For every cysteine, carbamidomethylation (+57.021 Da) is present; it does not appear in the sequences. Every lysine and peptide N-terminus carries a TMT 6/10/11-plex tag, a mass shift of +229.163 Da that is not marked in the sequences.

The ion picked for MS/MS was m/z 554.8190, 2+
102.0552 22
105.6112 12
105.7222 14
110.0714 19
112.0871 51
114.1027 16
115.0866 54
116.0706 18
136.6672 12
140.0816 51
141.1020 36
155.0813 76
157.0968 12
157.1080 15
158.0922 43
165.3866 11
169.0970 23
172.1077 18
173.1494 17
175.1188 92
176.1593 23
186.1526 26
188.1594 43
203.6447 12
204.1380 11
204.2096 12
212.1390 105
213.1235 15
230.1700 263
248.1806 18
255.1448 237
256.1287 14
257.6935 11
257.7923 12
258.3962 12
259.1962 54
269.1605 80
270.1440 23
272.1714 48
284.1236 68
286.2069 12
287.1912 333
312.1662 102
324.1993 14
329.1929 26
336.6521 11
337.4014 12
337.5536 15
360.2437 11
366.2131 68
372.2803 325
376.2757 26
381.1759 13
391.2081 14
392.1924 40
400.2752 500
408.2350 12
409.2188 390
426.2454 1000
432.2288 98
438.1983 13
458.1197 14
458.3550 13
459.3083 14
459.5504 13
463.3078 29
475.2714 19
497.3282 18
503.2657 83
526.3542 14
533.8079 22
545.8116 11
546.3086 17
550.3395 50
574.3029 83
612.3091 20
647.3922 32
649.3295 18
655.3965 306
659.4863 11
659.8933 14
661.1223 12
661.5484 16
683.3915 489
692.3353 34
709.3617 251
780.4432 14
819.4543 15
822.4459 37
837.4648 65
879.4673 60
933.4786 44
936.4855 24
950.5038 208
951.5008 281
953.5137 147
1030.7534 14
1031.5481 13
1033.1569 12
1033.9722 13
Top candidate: GLPGEPGPR, probability 99%
Modifications: only the fixed ones
Formula: C46[13C]4H82N13[15N]O14
Backbone bonds with an ion: 7 of 8
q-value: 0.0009
Source protein: Collagen alpha-1(V) chain (Col5a1, O88207)
Residues: 673-681
Protein's organism: Mus musculus
Measured neutral mass: 1107.623 Da
Order not fixed by the main ion series: G4-E5
Fragment matches:
ion	m/z
immonium E	102.0552
immonium R-17	112.0871
int. PG	155.0813
y1-18	157.1080
y1-17	158.0922
y1	175.1188
cleaved tag	230.1700
y2-17	255.1448
a1	259.1962
y2	272.1714
int. PGE	284.1236
b1	287.1912
y3-17	312.1662
y3	329.1929
a2	372.2803
int. PGEP	381.1759
b2	400.2752
y4-18	408.2350
y4-17	409.2188
y4	426.2454
int. PGEPG	438.1983
b3	497.3282
precursor-18^2+	545.8116
precursor-17^2+	546.3086
y6	612.3091
a5	655.3965
b5	683.3915
y7-17	692.3353
y7	709.3617
b6	780.4432
b7-18	819.4543
y8	822.4459
b7	837.4648

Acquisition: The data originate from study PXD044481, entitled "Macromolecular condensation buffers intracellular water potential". Sample species: Mus musculus. Sample details: material: primary lung fibroblasts; tmt channels: control, hypoosmotic, hyperosmotic, low temperature, high temperature (duplicates) mixed in one run. Digest: trypsin. Acquired on Q Exactive with HCD.